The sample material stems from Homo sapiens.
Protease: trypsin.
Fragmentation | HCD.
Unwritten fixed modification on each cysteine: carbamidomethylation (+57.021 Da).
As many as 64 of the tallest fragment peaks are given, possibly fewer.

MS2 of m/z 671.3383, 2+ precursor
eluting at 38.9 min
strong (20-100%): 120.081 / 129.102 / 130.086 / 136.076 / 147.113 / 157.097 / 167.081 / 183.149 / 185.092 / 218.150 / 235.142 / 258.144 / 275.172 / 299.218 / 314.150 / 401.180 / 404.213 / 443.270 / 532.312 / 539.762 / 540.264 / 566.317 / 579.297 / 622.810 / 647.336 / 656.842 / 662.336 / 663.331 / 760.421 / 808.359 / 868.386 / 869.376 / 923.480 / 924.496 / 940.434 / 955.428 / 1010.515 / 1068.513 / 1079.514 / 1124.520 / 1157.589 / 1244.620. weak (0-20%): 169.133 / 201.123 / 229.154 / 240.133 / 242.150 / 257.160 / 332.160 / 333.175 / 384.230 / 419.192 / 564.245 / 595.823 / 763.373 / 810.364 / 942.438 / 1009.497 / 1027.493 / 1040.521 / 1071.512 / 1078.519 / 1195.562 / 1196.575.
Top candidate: PSFSYLDKADAK
Match confidence: almost certain, 99%
Other candidates: nothing close
Calculated monoisotopic mass: 1340.6612 Da; Error: +0.6 ppm; Share of listed intensity explained: 61%; Bonds covered: 11 of 11; Residues whose order the peaks leave open: none
Fragment ions:
- 218.150: y2
- 1010.515: y9
- 129.102: y1-H2O
- 120.081: F immonium
- 185.092: b2
- 147.113: y1
- 136.076: Y immonium
- 760.421: y7
- 157.097: a2
- 1157.589: y10
- 1124.520: b10
- 1244.620: y11
- 647.336: y6
- 923.480: y8
- 130.086: y1-NH3
- 532.312: y5
- 314.150: b3-H2O
- 622.810: y11^2
- 579.297: y10^2
- 167.081: b2-H2O
- 662.336: prec-H2O^2
- 404.213: y4
- 401.180: b4-H2O
- 810.364: b7
- 1196.575: b11+i
- 564.245: b5-H2O
- 333.175: y3
- 419.192: b4
- 1195.562: b11
- 201.123: y2-NH3
- 1009.497: b9
- 332.160: b3